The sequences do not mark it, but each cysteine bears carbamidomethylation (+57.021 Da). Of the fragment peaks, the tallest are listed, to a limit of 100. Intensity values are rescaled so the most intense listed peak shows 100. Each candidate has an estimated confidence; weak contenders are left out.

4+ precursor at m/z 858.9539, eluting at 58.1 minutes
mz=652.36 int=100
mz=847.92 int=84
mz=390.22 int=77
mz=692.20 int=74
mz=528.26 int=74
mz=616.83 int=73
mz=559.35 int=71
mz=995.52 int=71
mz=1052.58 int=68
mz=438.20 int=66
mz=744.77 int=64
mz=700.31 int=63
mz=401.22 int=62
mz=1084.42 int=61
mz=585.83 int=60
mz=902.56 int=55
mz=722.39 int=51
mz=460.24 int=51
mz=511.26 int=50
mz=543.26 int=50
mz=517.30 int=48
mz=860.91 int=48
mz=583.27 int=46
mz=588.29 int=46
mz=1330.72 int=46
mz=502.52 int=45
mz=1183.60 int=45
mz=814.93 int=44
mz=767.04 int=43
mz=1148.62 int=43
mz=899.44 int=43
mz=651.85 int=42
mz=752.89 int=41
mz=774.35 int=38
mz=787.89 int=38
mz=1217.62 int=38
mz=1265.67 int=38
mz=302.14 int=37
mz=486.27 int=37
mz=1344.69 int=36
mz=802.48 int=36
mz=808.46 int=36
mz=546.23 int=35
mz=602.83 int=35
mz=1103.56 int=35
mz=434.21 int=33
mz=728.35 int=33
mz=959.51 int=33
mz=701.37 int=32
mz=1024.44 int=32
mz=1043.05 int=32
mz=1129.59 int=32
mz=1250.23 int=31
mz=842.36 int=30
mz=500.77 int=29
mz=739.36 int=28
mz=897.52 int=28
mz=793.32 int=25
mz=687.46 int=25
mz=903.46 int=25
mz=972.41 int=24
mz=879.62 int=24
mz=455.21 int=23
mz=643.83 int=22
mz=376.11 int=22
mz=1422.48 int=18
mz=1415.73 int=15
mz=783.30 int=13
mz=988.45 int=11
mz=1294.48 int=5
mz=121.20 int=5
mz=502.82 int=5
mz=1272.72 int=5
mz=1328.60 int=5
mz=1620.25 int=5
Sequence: VLQDYKNLQDIIAILGMDELSEEDKLTVAR
Confidence: 90%
Molecular formula: C150H250N38O51S
Mass error: +0.2 ppm
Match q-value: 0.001
Protein: ATP synthase subunit beta, mitochondrial (ATP2, P38482)
Protein positions: 406-435
Observed mass: 3431.786 Da
Stretches of unproven order: V1-D10, A13-I14, L15-M17, D18-E23, L26-R30
Marked peaks:
559.35 y5
687.46 y6
722.39 b12^2+
752.89 y13^2+
802.48 y7
903.46 y16^2+
995.52 y18^2+
1043.05 y19-18^2+
1129.59 y10-18
1217.62 b10
1330.72 b11

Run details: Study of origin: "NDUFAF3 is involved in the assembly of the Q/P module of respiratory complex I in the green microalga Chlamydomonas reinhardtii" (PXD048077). In terms of species, the sample is from Chlamydomonas reinhardtii. Sample conditions: material: purified mitochondria; extract: immunoprecipitation eluate. Digestion was done with trypsin. The spectra were recorded on Q Exactive.